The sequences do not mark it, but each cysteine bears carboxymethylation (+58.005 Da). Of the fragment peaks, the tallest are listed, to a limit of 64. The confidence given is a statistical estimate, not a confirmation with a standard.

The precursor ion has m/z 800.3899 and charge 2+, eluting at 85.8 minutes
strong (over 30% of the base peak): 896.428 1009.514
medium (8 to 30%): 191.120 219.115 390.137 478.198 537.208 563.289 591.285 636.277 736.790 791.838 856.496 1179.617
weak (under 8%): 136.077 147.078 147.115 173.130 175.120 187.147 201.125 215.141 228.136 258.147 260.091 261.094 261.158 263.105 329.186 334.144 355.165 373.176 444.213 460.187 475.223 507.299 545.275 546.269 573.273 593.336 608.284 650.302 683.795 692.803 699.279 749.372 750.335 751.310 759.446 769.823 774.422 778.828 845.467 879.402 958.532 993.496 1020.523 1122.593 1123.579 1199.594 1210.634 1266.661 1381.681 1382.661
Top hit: AFDSGIIP[Oxidation]M[Oxidation]EFVNK
Confidence: medium, 75%
Also possible: none found
Measured neutral mass: 1598.765 Da
Matched peaks: y1 147.115; y2 261.158; y4 507.299; y7 896.428; y8 1009.514; y9 1122.593; y10 1179.617; y11 1266.661; y12 1381.681; b2 219.115; b3 334.144; b5 478.198; b6 591.285; y7-NH3 879.402; b5-H2O 460.187; b6-H2O 573.273; a2 191.120; a6 563.289; internal-SGI 258.147; internal-DSG 260.091; internal-P[Oxidation]M[Oxidation] 261.094; internal-FD 263.105; internal-DSGI 373.176; internal-P[Oxidation]M[Oxidation]E 390.137; internal-P[Oxidation]M[Oxidation]EF 537.208; internal-P[Oxidation]M[Oxidation]EFV 636.277

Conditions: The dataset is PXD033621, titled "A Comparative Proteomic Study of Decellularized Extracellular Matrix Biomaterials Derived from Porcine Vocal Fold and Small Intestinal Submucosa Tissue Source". Biological source: Sus scrofa. Sample conditions: material: small intestinal submucosa; treatment: decellularized (commercial). Protease for the digest: trypsin. The mass spectrometer was Orbitrap Fusion.